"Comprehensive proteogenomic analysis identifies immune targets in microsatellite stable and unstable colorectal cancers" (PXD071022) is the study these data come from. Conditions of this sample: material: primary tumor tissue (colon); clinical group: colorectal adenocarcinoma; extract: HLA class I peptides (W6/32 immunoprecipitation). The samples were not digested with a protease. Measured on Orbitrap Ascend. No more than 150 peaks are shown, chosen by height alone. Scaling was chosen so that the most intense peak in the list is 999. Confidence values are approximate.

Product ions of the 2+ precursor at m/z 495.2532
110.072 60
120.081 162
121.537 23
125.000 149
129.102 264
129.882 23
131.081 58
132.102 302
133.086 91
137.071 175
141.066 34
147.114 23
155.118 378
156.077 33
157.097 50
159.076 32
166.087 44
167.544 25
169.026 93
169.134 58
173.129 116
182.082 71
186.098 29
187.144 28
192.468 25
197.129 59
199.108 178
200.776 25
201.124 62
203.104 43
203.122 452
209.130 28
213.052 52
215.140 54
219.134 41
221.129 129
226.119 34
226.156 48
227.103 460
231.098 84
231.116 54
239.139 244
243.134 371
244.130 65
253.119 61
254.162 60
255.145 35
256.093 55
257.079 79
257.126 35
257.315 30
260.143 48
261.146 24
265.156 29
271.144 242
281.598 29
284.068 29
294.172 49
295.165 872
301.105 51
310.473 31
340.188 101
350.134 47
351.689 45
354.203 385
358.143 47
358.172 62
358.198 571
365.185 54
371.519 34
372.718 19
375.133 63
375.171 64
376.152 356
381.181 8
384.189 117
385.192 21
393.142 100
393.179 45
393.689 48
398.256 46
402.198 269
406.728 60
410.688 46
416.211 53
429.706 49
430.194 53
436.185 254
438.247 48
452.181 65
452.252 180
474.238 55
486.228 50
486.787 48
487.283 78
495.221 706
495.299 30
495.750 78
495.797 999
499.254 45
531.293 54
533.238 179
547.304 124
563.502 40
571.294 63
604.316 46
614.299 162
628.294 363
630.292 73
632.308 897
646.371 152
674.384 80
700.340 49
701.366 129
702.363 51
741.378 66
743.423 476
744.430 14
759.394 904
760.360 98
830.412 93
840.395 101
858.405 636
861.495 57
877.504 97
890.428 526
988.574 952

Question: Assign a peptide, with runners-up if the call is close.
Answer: VMKDSAPEL
Match confidence: very high, 99%

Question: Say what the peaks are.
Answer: y1 (132.102); a2 (203.122); b2 (231.116); y2-18 (243.134); y3-18 (340.188); y3 (358.198); b7^2+ (365.185); MKD internal (375.171); KDSA internal (402.198); b8^2+ (429.706); b4 (474.238); a6 (604.316); b6-18 (614.299); b6 (632.308); y7-18 (741.378); y7 (759.394); a8 (830.412); b8-18 (840.395); b8 (858.405); y8 (890.428)